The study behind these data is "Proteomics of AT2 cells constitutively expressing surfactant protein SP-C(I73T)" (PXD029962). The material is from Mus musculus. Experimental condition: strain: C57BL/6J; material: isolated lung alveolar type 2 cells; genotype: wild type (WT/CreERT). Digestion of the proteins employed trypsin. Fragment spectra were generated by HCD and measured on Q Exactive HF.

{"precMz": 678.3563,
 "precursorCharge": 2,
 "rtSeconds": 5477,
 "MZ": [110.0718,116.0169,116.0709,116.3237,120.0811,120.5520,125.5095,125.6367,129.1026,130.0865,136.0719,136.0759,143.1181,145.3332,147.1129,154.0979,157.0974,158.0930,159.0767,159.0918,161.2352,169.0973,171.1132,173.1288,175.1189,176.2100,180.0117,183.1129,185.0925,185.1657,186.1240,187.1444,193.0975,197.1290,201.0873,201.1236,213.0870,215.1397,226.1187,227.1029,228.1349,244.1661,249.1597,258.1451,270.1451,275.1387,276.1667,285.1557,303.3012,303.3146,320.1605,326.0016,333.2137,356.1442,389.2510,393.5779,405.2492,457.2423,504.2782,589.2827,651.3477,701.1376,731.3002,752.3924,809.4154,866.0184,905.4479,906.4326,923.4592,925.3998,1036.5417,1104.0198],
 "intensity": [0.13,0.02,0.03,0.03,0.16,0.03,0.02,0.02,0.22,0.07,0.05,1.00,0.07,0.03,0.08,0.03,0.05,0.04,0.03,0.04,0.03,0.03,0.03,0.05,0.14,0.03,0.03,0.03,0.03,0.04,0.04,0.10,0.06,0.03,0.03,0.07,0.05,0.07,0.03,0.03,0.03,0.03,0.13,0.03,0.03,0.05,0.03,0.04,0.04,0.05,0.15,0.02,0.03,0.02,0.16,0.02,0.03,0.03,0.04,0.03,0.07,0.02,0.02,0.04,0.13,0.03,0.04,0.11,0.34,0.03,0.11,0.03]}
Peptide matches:
1) VGYINGTFDLTR, confident, 99%
Formula: C61H94N16O19 | Calculated monoisotopic mass: 1354.6881 Da | Mass error: +7.3 ppm | Cleavages seen: 10 of 11 | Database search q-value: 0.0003 | Protein's organism: Mus musculus | Neutral mass: 1354.698 Da | Order not shown by the fragments: V1-G2
Assignments: imm. F = 120.08, a2+ = 129.10, imm. Y = 136.08, b2+ = 157.10, y1-NH3+ = 158.09, GT internal = 159.08, y1+ = 175.12, LT-CO internal = 187.14, LT-H2O internal = 197.13, LT internal = 215.14, IN internal = 228.13, y2+ = 276.17, ING internal = 285.16, b3+ = 320.16, y3+ = 389.25, y4+ = 504.28, y5+ = 651.35, y6+ = 752.39, y7+ = 809.42, y8-H2O+ = 905.45, y8-NH3+ = 906.43, y8+ = 923.46, y9+ = 1036.54